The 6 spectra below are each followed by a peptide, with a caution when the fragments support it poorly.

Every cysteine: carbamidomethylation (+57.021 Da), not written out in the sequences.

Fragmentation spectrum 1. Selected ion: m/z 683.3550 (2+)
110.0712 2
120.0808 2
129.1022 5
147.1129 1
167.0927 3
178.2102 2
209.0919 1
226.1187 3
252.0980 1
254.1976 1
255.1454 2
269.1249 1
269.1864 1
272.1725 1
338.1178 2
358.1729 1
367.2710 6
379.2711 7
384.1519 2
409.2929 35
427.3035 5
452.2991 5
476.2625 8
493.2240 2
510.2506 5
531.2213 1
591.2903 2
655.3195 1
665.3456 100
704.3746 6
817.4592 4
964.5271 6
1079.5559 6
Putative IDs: no reliable match

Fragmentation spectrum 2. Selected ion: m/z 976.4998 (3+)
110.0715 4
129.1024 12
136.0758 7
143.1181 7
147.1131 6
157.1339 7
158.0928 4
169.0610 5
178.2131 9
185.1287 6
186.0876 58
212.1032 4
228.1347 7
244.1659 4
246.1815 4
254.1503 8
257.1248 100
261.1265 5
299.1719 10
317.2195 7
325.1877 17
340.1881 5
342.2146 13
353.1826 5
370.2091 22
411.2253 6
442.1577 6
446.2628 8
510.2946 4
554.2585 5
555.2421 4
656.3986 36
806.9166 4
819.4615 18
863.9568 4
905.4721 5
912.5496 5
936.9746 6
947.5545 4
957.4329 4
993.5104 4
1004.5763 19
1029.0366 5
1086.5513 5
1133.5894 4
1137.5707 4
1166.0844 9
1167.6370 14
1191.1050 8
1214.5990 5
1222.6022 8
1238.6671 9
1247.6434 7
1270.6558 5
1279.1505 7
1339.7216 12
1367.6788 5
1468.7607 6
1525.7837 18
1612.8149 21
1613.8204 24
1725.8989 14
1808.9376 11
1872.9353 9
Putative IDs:
1. ANAILNGTDAIM(ox)LSGETAYGKYPIEAVK selected as M+1 [98%]
Order not fixed by the main ion series: A1-N2, N6-T8, P23-I24
Peak labels:
y1-H2O	129.1024
immonium Y	136.0758
y1	147.1131
int(AI-CO)	157.1339
a2	158.0928
b2-NH3	169.0610
int(AI)	185.1287
b2	186.0876
int(LN)	228.1347
y2	246.1815
b3	257.1248
int(IM(ox))	261.1265
int(NAI)	299.1719
y3	317.2195
int(PIE)	340.1881
a4	342.2146
b4-NH3	353.1826
b4	370.2091
int(PIEA)	411.2253
y4	446.2628
int(PIEAV)	510.2946
y6	656.3986
y15^2	806.9166
y7	819.4615
y17^2	936.9746
y8	947.5545
y18^2	993.5104
y9	1004.5763
y19^2	1029.0366
y20^2	1086.5513
y10	1167.6370
y23^2	1222.6022
y11	1238.6671
y24^2	1279.1505
y12	1339.7216
y13	1468.7607
y14	1525.7837
y15	1612.8149
y15 13C	1613.8204
y16	1725.8989
y17-CH4SO	1808.9376
y17	1872.9353

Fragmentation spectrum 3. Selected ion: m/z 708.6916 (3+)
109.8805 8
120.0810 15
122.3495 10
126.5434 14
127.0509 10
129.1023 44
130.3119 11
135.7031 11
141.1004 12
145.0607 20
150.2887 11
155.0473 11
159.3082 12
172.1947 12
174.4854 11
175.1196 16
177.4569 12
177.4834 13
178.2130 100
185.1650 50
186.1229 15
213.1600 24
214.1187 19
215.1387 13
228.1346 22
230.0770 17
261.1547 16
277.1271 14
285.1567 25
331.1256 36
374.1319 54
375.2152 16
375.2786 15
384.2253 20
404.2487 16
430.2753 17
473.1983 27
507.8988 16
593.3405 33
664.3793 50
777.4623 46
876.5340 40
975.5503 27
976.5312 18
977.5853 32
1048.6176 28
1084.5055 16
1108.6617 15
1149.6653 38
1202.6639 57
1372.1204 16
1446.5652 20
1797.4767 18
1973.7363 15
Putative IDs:
1. (ac)-TN(deam)DVAGDGTTTATVLAYAIAR [85%]
Order not fixed by the main ion series: T1-T10, A18-A20
Peak labels:
y1	175.1196
int(VAG)	228.1346
int(GDG)	230.0770
int(GDGT)	331.1256
y4	430.2753
y5	593.3405
y6	664.3793
y7	777.4623
y8	876.5340
y9	977.5853
y10	1048.6176
y11	1149.6653

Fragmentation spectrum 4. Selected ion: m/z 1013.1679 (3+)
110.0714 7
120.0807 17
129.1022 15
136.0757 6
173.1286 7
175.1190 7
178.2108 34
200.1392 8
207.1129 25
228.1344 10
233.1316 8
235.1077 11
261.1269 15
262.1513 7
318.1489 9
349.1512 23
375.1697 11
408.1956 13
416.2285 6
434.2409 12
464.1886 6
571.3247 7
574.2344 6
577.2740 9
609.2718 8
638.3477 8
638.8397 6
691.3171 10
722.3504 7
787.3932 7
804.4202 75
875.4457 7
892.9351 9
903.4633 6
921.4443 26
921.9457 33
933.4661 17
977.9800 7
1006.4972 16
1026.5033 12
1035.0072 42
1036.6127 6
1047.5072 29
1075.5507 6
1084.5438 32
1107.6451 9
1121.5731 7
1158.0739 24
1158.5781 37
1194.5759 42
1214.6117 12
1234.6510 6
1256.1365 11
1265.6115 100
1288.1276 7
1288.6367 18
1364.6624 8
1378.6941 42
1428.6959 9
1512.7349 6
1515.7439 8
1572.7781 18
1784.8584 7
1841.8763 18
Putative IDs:
1. SFGGIM(ox)LFVGGIGPDGHIAFNEPGSSLTSR selected as M+1 [99%]
Order not fixed by the main ion series: S1-F2, P14-D15, P23-T28
Peak labels:
immonium H	110.0714
immonium F	120.0807
y1	175.1190
a2	207.1129
int(GGI)	228.1344
int(IM(ox)-CO)	233.1316
b2	235.1077
int(IM(ox))	261.1269
y2	262.1513
int(GIM(ox))	318.1489
b4	349.1512
int(GGIM(ox))	375.1697
int(M(ox)LF)	408.1956
b6	609.2718
b7	722.3504
y8-NH3	787.3932
y8	804.4202
y17^2	892.9351
y18^2	921.4443
y18^2 13C	921.9457
y9	933.4661
y19^2	977.9800
y20^2	1006.4972
y21-NH3^2	1026.5033
y21^2	1035.0072
y10	1047.5072
y22^2	1084.5438
y23^2	1158.0739
y23^2 13C	1158.5781
y11	1194.5759
y24^2	1214.6117
y25-CH4SO^2	1256.1365
y12	1265.6115
y25^2	1288.1276
y25^2 13C	1288.6367
y27-NH3^2	1364.6624
y13	1378.6941
y14	1515.7439
y15	1572.7781
y17	1784.8584
y18	1841.8763

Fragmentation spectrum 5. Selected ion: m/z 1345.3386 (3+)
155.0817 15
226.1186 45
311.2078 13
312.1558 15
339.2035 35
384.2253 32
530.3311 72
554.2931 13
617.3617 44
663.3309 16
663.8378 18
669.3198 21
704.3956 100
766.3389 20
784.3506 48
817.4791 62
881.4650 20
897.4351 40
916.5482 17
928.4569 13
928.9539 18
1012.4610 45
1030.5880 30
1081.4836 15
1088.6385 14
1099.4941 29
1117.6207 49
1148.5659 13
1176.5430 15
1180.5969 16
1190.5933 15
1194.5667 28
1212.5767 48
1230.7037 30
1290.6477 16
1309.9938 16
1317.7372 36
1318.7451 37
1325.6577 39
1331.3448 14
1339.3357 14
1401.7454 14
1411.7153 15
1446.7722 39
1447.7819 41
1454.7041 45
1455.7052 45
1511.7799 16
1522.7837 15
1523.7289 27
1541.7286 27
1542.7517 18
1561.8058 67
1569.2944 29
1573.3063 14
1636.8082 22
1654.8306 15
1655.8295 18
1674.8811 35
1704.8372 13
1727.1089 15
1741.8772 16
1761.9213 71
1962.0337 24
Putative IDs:
1. PGALSQDDIDSLLESIN(deam)SSESLSLDESLSNVISSPTGKK [98%]
Order not fixed by the main ion series: P1-G2, S5-Q6, N17-E20, S21-L22, P35-K39
Peak labels:
b2	155.0817
b3	226.1186
a4	311.2078
b4	339.2035
int(PTGK)	384.2253
y5	530.3311
b6	554.2931
y6	617.3617
b7	669.3198
y7	704.3956
b8-H2O	766.3389
b8	784.3506
y8	817.4791
y17^2	881.4650
b9	897.4351
y9	916.5482
b10	1012.4610
y10	1030.5880
b11-H2O	1081.4836
b11	1099.4941
y11	1117.6207
y23^2	1190.5933
b12-H2O	1194.5667
b12	1212.5767
y12	1230.7037
y25^2	1290.6477
y13	1317.7372
y13 13C	1318.7451
b13	1325.6577
precursor-H2O^3	1339.3357
y27^2	1411.7153
y14	1446.7722
y14 13C	1447.7819
b14	1454.7041
b14 13C	1455.7052
y29^2	1511.7799
b15-H2O	1523.7289
b15	1541.7286
b15 13C	1542.7517
y15	1561.8058
y30^2	1569.2944
b16-H2O	1636.8082
b16	1654.8306
b16 13C	1655.8295
y16	1674.8811
y17	1761.9213
y19	1962.0337

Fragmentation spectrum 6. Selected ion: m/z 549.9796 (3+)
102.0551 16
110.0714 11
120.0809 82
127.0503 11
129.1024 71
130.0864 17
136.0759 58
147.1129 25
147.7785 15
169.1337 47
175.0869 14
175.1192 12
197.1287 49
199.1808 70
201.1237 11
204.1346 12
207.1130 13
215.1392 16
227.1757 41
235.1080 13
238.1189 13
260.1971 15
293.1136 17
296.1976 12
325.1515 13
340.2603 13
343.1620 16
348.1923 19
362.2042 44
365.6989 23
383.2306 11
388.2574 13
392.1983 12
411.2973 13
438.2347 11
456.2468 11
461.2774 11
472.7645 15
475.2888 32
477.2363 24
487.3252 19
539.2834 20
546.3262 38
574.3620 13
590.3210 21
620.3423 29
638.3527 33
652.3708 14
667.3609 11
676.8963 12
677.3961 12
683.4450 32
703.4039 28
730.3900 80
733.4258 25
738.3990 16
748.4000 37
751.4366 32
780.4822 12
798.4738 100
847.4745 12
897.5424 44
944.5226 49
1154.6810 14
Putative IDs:
1. IILAYEPVW(ox)AIGTGK selected as M+1 [99%]
Order not fixed by the main ion series: G12-T13
Peak labels:
immonium E	102.0551
y1-H2O	129.1024
y1-NH3	130.0864
immonium Y	136.0759
y1	147.1129
a2	199.1808
y2	204.1346
b2	227.1757
b3	340.2603
int(LAY)	348.1923
y4	362.2042
y7-H2O^2	365.6989
b4	411.2973
int(ILAY)	461.2774
y9^2	472.7645
y5	475.2888
int(LAYE)	477.2363
y6	546.3262
b5	574.3620
b6	703.4039
y7-H2O	730.3900
y7	748.4000
y8	847.4745
y9	944.5226

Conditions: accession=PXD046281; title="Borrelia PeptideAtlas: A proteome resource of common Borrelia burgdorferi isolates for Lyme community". Sample from Borreliella burgdorferi.